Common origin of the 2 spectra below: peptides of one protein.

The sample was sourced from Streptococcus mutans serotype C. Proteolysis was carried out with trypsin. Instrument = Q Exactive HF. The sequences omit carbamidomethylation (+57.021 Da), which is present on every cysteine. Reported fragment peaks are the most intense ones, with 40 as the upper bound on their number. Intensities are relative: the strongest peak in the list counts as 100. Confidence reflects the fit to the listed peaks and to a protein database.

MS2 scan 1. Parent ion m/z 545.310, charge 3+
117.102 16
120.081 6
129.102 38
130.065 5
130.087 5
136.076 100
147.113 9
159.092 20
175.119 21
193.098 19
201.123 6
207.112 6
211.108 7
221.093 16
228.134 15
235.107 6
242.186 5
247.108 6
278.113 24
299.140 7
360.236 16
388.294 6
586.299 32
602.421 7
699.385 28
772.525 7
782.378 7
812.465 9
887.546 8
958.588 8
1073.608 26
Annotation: y1 +K at 147.113, y3 +LK at 388.294, y5 +TL at 602.421, y7 +GL at 772.525, y8 +D at 887.546, y9 +A at 958.588, y10 +D at 1073.608, b2 +VQ at 228.134, y1-18 at 129.102, y1-17 at 130.087, b2-17 at 211.108, int(GY-28) at 193.098, int(GY) at 221.093, int(LK) at 242.186, Imm-Y at 136.076
Best match: VQGYIDADGLTLLKK
Estimated confidence: confident

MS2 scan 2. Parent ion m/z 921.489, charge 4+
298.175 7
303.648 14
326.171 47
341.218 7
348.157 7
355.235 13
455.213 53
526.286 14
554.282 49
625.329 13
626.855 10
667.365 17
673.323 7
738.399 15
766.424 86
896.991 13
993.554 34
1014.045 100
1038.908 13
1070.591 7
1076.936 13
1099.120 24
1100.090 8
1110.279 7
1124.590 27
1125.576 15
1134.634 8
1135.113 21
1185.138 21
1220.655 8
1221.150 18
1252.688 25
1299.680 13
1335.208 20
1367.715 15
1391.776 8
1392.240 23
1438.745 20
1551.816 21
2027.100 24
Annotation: y6 at 766.424, y8 +NL at 993.554, y9 +M at 1124.590, y10 +K at 1252.688, y10^2+ at 626.855, y11 +D at 1367.715, y12 +A at 1438.745, y13 +I at 1551.816, y16^2+ +GAI at 896.991, y18 +PH at 2027.100, y18^2+ at 1014.045, y19^2+ +I at 1070.591, y20^2+ +G at 1099.120, y21^2+ +A at 1134.634, y22^2+ +T at 1185.138, y23^2+ +A at 1220.655, y25^2+ +GT at 1299.680, y26^2+ +A at 1335.208, y27^2+ +I at 1391.776, b3 +EAF at 348.157, b6 +PEV at 673.323, y9-17^2+ at 554.282, int(PEV) at 326.171, int(VIAG) at 341.218, int(GAII) at 355.235, int(PEVE) at 455.213, int(PEVEVI) at 667.365, y23^2+ isotope at 1221.150
Best match: EAFPEVEVIAGTATAGIPHGAIIADKMNLPFAYIR
Estimated confidence: confident

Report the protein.
Orotate phosphoribosyltransferase (pyrE, Q8DTV2).

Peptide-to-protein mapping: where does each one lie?
EAFPEVEVIAGTATAGIPHGAIIADKMNLPFAYIR (62-96), VQGYIDADGLTLLKK (185-199).

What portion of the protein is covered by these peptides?
They account for 50 of the protein's 209 residues (24%).